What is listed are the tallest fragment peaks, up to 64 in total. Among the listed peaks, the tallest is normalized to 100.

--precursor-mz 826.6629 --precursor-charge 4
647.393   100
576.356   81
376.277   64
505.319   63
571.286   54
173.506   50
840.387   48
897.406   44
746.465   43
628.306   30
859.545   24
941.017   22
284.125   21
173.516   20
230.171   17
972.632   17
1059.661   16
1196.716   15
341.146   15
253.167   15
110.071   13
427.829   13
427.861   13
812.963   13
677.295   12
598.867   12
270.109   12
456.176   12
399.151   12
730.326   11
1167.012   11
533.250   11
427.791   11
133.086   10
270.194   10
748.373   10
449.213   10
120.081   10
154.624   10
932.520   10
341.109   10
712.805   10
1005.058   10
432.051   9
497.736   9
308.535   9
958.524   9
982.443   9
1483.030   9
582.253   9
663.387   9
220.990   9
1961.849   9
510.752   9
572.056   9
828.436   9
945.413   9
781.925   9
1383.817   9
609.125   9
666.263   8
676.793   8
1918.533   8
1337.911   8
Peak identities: y1 +K(tmt) = 376.277, y2 +E = 505.319, y2 2+ = 253.167, y3 +A = 576.356, y4 +A = 647.393, y5 +V = 746.465, y6 +L = 859.545, y7 +L = 972.632, y8 +S = 1059.661, y9 +H = 1196.716, y9 2+ = 598.867, y10 2+ +E = 663.387, y13 2+ +ADL = 812.963, y16 2+ +GAQ = 941.017, y18 2+ +GA = 1005.058, b2 +LR = 270.194, b5 +EGD = 571.286, b6 +G = 628.306, b8 +PD = 840.387, b9 +G = 897.406, b9 2+ = 449.213, b10 2+ +P = 497.736, b11 2+ +A = 533.250, b14 2+ +DDG = 676.793, y16-NH3 2+ = 932.520, b12-NH3 2+ = 582.253, b21-NH3 = 1961.849, internal-DGP = 270.109, internal-PAD = 284.125, internal-DGPA = 341.146, internal-PADD = 399.151, internal-PADDG = 456.176, imm H = 110.071, intact tag = 230.171, b14 2+ 13C = 677.295
Call: LREGDGPDGPADDGAGAQADLEHSLLVAAEK(tmt), 99%
Mods: a TMT 6/10/11-plex tag on K31; Calculated monoisotopic mass: 3302.6218 Da; Matched intensity: 73%; Taxon: Homo sapiens

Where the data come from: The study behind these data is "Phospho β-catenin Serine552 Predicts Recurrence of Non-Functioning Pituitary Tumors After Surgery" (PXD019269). Origin (species): Homo sapiens. The sample: material: pituitary tumour tissue; clinical group: non-functioning pituitary tumour; extract: TiO2 phosphopeptide enrichment; tmt channels: non-invasive/non-recurrent (126), invasive (127, 129), recurrent (130); fraction: bRPLC fraction 5. Proteolysis: trypsin. Spectra were recorded on LTQ Orbitrap using HCD fragmentation.